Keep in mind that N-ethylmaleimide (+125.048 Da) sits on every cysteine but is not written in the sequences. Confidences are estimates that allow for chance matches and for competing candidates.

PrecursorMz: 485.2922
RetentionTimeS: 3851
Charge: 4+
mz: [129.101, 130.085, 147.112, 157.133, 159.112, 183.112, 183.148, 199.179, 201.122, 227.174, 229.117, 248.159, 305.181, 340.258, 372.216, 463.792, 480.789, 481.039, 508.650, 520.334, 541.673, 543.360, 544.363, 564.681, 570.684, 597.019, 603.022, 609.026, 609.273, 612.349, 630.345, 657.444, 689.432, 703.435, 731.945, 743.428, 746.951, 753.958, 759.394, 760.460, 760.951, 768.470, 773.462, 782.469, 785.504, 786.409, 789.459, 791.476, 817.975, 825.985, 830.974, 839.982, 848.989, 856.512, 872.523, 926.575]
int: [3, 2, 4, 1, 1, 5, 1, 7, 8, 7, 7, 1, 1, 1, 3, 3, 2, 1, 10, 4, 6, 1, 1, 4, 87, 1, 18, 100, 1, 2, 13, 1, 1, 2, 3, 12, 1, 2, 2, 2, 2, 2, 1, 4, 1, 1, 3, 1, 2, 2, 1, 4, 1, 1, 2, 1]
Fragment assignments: 147.112 y1 +K; 248.159 y2 +T; 305.181 y3 +G; 926.575 y9; 463.792 y9^2+; 520.334 y10^2+ +L; 508.650 y14^3+; 541.673 y15^3+ +V; 570.684 y16^3+ +S; 609.026 y17^3+ +D; 229.117 b2 +LD; 786.409 b7; 129.101 y1-H2O; 130.085 y1-NH3; 753.958 y14-NH3^2+; 201.122 a2; 480.789 precursor-H2O^4+; 481.039 precursor-NH3^4+; 199.179 int IL-CO; 227.174 int IL
First choice: LDSVSRQILGLRVPVGTK
Assignment confidence: firm, 99%
Modifications: none | Chemical formula: C85H152N26O25 | Calculated mass: 1937.1422 Da | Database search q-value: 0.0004 | From protein: Protein HGH1 homolog (FGENESH: predicted gene_2.451, A0A0K3CE18) | Residues: 120-137 | Taxon: Rhodotorula toruloides | Stretches of unproven order: S5-Q7, G10-V15

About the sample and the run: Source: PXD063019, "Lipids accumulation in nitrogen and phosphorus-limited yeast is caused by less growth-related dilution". Species in the dataset: Yarrowia lipolytica and Rhodotorula toruloides. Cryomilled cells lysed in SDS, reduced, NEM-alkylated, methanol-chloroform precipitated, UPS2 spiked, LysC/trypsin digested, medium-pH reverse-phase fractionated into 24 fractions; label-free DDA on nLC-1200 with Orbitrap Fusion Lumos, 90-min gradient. Conditions of this sample: strain: IFO0880; material: cells; method: label-free data-dependent acquisition, Orbitrap Fusion Lumos. Proteins were cut into peptides with trypsin. Fragmentation used: HCD.